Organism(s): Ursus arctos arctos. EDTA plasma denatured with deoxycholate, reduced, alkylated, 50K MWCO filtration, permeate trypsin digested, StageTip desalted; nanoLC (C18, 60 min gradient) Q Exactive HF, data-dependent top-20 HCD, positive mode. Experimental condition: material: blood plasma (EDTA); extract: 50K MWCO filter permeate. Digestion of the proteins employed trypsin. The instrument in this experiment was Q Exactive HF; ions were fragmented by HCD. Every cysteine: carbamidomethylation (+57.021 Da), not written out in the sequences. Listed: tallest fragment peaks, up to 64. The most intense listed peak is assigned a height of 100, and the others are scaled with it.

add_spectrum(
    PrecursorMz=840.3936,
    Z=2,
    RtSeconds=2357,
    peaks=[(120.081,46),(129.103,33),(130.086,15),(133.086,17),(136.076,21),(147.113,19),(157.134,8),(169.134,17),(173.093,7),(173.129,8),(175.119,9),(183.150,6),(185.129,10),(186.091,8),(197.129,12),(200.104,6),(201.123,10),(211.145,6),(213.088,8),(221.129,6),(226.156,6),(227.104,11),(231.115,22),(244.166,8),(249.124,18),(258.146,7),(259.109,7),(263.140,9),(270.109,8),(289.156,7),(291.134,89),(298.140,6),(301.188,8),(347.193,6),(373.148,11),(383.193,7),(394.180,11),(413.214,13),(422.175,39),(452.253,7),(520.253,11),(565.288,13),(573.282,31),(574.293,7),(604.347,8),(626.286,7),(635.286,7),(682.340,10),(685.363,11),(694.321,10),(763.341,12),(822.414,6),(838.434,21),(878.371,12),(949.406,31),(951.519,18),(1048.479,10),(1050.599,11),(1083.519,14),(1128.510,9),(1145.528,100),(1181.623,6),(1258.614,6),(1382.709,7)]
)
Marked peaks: y1 at 147.113 | y4 at 520.253 | y5 at 635.286 | y6 at 763.341 | y7 at 878.371 | y8 at 949.406 | y9 at 1048.479 | y10 at 1145.528 | y11 at 1258.614 | b2 at 291.134 | b3 at 422.175 | y1-18 at 129.103 | y1-17 at 130.086 | y10-17 at 1128.510 | a2 at 263.140 | a3 at 394.180 | internal PV-28 at 169.134 | internal LP-28 at 183.150 | internal PV at 197.129 | internal LP at 211.145 | internal VM at 231.115 | internal PVAD at 383.193 | immonium Y at 136.076
Proposed sequence: [Formyl]-YVMLPVADQDNCVK
Estimated confidence: high
Other contenders: n/a
Modified residues: formylation on the N-terminus; Molecular formula: C72H114N18O24S2; Matched intensity: 53%; Bond coverage: 10 of 13; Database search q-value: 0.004; Measured neutral mass: 1678.773 Da; Stretches of unproven order: Y1-V2, N11-V13